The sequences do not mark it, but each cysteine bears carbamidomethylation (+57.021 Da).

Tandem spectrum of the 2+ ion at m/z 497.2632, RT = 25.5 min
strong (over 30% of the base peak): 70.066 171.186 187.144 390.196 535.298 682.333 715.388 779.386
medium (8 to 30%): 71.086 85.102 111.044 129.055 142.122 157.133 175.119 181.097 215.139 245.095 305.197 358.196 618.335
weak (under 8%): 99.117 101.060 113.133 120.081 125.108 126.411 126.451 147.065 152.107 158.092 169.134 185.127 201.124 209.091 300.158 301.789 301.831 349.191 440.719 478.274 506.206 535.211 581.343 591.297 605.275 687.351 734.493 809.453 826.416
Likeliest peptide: ITPM[+15.9949]GGFVR [99%]
Formula: C44H72N12O12S
Calculated monoisotopic mass: 992.5113 Da
Error: +0.5 ppm
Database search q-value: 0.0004
Protein: Large ribosomal subunit protein uL3 (SMACR_04198, A0A8S8ZHN6)
Residues: 306-314
Species: Sordaria macrospora
Observed mass: 992.512 Da
What each peak is:
m/z 70.07: imm P
m/z 120.08: imm F
m/z 158.09: y1-NH3
m/z 175.12: y1
m/z 187.14: a2
m/z 215.14: b2
m/z 245.10: PM[+15.9949] internal
m/z 358.20: y7-CH4SO++
m/z 390.20: y7++
m/z 440.72: y8++
m/z 478.27: y4
m/z 506.21: PM[+15.9949]GGF internal
m/z 535.30: y5
m/z 605.28: PM[+15.9949]GGFV internal
m/z 618.34: y6-CH4SO
m/z 682.33: y6
m/z 715.39: y7-CH4SO
m/z 779.39: y7

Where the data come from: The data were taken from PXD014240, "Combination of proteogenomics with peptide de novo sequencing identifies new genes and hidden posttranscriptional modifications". Origin (species): Sordaria macrospora. Sample conditions: strain: R19027 (wild type); genotype: wild type; genome: PRJNA391581; material: mycelium; time: 7 days; medium: BMM liquid medium; method: trypsin digestion, pH 8. Proteins were proteolysed with trypsin.